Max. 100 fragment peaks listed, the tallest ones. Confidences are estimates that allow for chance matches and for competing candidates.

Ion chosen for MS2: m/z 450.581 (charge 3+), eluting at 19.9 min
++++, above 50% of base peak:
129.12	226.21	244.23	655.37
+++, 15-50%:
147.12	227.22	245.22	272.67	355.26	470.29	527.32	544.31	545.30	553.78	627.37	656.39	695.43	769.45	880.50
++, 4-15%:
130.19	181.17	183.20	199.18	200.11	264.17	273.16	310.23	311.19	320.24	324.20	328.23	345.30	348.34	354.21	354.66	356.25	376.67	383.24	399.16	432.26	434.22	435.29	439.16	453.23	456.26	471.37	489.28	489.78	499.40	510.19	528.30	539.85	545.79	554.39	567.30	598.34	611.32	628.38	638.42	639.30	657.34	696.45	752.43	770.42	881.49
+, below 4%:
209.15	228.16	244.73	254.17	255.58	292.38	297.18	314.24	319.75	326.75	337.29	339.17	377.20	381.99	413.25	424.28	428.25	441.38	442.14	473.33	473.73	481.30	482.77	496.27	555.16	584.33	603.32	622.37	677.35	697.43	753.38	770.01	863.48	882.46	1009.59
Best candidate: AQRGGGQPKPEPK
Conf.: 0.99
PTMs: none | Monoisotopic mass: 1348.7211 Da | Bond coverage: 6 of 12 | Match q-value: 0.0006 | Protein match: Nucleoplasmin-like domain-containing protein (CHLRE_12g551050v5, A0A2K3D658) | Location: 254-266 | Protein's organism: Chlamydomonas reinhardtii
Fragment annotation:
129.12  y1-H2O
147.12  y1
226.21  y2-H2O
244.23  y2
264.17  b6 2+
355.26  y3-H2O
413.25  b4
470.29  y4 or b5
527.32  b6
528.30  b6 isotope
553.78  b11 2+
598.34  y5
655.37  b7
656.39  b7 isotope
695.43  y6
696.45  y6 isotope
752.43  b8
753.38  b8 isotope
880.50  y8 or b9

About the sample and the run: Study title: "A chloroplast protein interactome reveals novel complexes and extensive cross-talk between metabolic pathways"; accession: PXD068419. The sample is from Chlamydomonas reinhardtii. Sample conditions: material: cells; genotype: expressing Venus-3xFLAG-tagged chloroplast protein; treatment: anti-FLAG affinity purification; medium: TP medium, air bubbling, 150 umol photons m-2 s-1 light; extract: FLAG pull-down eluate, in-gel tryptic digest. Digestion enzyme: trypsin. The spectra were recorded on Orbitrap Fusion Lumos. Fragment masses are of low resolution, good to about 0.5 m/z.